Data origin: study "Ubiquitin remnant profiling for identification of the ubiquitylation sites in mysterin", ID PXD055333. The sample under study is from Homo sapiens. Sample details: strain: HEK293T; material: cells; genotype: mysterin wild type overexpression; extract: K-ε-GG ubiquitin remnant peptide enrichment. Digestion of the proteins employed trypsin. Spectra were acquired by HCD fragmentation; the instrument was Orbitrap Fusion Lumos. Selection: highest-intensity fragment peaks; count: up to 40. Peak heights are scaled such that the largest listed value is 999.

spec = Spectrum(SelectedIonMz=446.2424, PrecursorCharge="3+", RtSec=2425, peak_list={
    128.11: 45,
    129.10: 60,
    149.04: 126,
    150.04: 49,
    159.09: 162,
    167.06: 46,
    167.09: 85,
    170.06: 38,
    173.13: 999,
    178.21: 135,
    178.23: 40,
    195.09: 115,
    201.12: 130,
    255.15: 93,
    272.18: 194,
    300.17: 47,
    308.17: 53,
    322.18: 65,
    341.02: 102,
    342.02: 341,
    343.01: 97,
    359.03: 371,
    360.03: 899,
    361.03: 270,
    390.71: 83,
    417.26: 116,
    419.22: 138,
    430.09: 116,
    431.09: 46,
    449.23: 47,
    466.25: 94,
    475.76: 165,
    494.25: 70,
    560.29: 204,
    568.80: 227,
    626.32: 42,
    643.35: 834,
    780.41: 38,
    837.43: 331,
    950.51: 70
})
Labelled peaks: 417.26: y2 +K(gg)R | 643.35: y4 +PE | 322.18: y4(2+) | 780.41: y5 +H | 390.71: y5(2+) | 837.43: y6 +G | 419.22: y6(2+) | 950.51: y7 +L | 475.76: y7(2+) | 568.80: y8(2+) +W | 201.12: b2 +TV | 626.32: y4-NH3 | 560.29: y8-NH3(2+) | 173.13: a2 | 167.09: int GH-CO | 195.09: int GH | 272.18: int WL-CO | 300.17: int WL | 308.17: int LGH | 494.25: int WLGH | 159.09: imm(W)
Proposed peptide: TVWLGHPEK(gg)R
ID confidence: 0.99
Other contenders: none found
Mods: a diglycine remnant of ubiquitin on K9
Chemical formula: C60H93N19O16
Calculated monoisotopic mass: 1335.7048 Da
Intensity explained: 58%
Bond coverage: 6 of 9
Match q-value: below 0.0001
Source protein: Probable phospholipid-transporting ATPase IIA (ATP9A, O75110)
Observed mass: 1335.705 Da
Order not fixed by the main ion series: T1-V2, P7-E8, K9-R10